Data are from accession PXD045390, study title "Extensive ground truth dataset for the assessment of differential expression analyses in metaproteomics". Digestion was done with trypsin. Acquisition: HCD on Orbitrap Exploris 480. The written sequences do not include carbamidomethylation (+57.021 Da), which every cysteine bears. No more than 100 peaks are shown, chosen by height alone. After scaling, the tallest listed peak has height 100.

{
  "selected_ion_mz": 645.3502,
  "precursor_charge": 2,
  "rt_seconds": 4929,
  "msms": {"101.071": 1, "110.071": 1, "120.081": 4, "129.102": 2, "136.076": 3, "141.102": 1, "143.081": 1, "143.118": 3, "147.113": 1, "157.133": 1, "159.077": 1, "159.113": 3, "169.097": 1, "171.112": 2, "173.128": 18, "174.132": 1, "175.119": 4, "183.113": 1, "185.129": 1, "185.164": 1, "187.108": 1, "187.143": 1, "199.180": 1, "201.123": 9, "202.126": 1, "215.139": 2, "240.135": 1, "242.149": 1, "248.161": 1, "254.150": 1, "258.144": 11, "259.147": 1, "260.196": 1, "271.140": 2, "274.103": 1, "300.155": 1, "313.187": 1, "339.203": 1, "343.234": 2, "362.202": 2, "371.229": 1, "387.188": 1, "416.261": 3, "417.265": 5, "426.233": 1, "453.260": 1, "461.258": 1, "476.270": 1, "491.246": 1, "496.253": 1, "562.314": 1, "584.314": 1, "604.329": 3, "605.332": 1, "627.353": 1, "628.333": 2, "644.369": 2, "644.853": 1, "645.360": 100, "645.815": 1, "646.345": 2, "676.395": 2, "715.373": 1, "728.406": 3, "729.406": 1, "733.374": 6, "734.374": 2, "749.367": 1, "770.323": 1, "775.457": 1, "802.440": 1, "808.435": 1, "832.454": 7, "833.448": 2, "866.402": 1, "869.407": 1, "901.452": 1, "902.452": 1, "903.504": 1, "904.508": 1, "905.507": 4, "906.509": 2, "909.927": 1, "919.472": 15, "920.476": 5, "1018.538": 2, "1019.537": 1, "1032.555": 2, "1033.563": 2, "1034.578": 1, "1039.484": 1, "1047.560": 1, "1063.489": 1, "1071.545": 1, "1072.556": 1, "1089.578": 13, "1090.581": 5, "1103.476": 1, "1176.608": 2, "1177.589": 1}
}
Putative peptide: SLGLSVELENTK, probability 99%
Mods: none; Intensity explained: 38%; Bond coverage: 9 of 11; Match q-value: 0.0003; Precursor neutral mass: 1288.686 Da
Assignments:
129.102,y1-H2O+
143.118,internal-LG-CO
147.113,y1+
159.113,internal-SV-CO
169.097,internal-SV-H2O
171.112,internal-LG
173.128,a2+
174.132,a2+ 13C
183.113,b2-H2O+
187.108,internal-SV
201.123,b2+
202.126,b2+ 13C
240.135,b3-H2O+
248.161,y2+
258.144,b3+
259.147,b3+ 13C
343.234,a4+
362.202,y3+
371.229,b4+
491.246,y4+
604.329,y5+
605.332,y5+ 13C
733.374,y6+
734.374,y6+ 13C
902.452,y8-NH3+
919.472,y8+
920.476,y8+ 13C
1032.555,y9+
1033.563,y9+ 13C
1089.578,y10+
1090.581,y10+ 13C
Likely also present: LSADAGVSLSELK/2 at m/z 645.35, with y2+ 260.196, b4+ 387.188, y4+ 476.270, y7+ 775.457, y10+ 1018.538, y12+ 1176.608